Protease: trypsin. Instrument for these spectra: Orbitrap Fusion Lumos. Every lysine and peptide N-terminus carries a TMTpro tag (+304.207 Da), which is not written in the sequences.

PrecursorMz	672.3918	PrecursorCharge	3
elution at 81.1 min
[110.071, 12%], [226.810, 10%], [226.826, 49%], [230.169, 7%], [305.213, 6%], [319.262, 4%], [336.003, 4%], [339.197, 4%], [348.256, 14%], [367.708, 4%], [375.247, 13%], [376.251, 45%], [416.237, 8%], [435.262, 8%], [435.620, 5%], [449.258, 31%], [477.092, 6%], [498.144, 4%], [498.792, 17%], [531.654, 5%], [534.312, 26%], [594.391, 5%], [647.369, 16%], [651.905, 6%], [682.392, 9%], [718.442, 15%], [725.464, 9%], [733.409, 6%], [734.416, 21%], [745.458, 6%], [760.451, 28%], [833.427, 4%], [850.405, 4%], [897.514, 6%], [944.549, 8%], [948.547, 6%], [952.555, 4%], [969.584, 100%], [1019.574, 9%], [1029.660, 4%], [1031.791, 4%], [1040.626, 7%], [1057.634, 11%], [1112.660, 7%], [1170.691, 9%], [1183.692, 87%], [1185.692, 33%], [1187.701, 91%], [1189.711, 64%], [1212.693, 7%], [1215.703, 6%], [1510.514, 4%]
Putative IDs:
- LDNLHVAMVGD[Dehydrated]LK [fairly confident, 85%]
- another sequence or form [doubtful, 15%]
PTMs: dehydration on D11; Measured neutral mass: 2014.154 Da; Residues whose order the peaks leave open: L1-N3, M8-V9, G10-K13
Identified fragments:
- immonium H, 110.07
- tag ion, 305.21
- b5(2+), 449.26
- b6(2+), 498.79
- b7(2+), 534.31
- b3, 647.37
- y4, 718.44
- y11-NH3(2+), 733.41
- b4, 760.45
- b5, 897.51
- y6, 948.55
- y7, 1019.57